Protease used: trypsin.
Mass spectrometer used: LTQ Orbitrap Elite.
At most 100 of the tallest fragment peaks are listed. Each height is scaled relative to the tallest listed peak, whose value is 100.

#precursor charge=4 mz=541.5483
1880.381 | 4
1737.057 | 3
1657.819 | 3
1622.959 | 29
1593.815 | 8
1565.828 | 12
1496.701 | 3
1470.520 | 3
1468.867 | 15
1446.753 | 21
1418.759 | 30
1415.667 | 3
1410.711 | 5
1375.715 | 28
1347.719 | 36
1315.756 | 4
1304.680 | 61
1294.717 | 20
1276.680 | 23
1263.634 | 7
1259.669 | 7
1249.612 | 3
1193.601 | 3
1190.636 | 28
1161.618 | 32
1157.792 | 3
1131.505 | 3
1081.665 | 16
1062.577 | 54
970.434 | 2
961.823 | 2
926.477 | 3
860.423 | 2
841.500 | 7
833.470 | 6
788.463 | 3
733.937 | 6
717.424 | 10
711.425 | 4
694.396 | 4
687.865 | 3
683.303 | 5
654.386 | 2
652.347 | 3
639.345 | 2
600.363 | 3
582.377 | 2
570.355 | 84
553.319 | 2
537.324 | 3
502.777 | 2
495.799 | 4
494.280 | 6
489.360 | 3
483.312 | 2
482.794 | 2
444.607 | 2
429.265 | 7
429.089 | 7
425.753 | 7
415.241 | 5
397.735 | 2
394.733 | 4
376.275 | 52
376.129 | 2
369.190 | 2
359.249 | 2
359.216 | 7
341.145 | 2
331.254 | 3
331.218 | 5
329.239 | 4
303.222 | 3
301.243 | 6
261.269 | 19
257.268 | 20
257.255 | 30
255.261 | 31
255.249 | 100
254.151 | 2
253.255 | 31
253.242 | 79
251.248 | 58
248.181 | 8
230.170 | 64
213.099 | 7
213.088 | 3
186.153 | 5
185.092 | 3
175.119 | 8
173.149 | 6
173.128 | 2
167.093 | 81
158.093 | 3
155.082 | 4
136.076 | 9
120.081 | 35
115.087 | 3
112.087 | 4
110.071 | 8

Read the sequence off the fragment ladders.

The precursor, m/z 541.5483 with charge state 4+, has neutral mass 2162.164 Da.

From a start of water plus a proton (19.018), the y ions read from the C-terminal end:
y1 376.275: +357.257 = K(+229.16)
y2 570.355: +194.080 = H(+57.02)
y3 717.424: +147.069 = F
y4 788.463: +71.039 = A
Last y ion to MH+: 1374.71 = a stretch that the mass alone does not identify

From the N-terminus, the b series, with one proton (1.007) as its origin:
b1 331.218: +330.211 = T with the terminal +229.16
b2 494.280: +163.062 = Y
b4 694.396: +200.116 = possibly L/I + S, or T + V
b 1062.577: +368.181 = a stretch that the mass alone does not identify
b 1190.636: +128.059 = Q
b 1304.680: +114.044 = N
b 1375.715: +71.035 = A
b 1446.753: +71.038 = A
b 1593.815: +147.062 = F
Delta mass, final b ion to full peptide (MH+ minus water): 551.35 = a stretch that the mass alone does not identify

So far the sequence reads [+229.1629]-TY[gap 200.116][gap 368.181]QNAAFH[+57.0215]K[+229.1629], with masses in place of the unread parts.

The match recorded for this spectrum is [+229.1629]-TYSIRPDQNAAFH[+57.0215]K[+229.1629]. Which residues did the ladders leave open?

200.116 = SI (calculated 200.116)
368.181 = RPD (calculated 368.181)
The whole peptide comes to 2162.164 Da, against 2162.164 measured.

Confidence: 90%
Marked peaks: 110.071 (imm H) | 112.087 (imm R-NH3) | 120.081 (imm F) | 136.076 (imm Y) | 230.170 (tag ion) | 303.222 (a1) | 331.218 (b1) | 341.145 (internal-PDQ) | 359.216 (y3++) | 359.249 (y1-NH3) | 369.190 (internal-RPD) | 376.275 (y1) | 394.733 (y4++) | 425.753 (b5++) | 494.280 (b2) | 553.319 (a3) | 570.355 (y2) | 694.396 (b4) | 717.424 (y3) | 788.463 (y4) | 833.470 (b5-NH3) | 1062.577 (b7) | 1190.636 (b8) | 1276.680 (a9) | 1304.680 (b9) | 1347.719 (a10) | 1375.715 (b10) | 1418.759 (a11) | 1446.753 (b11) | 1565.828 (y11-NH3) | 1593.815 (b12)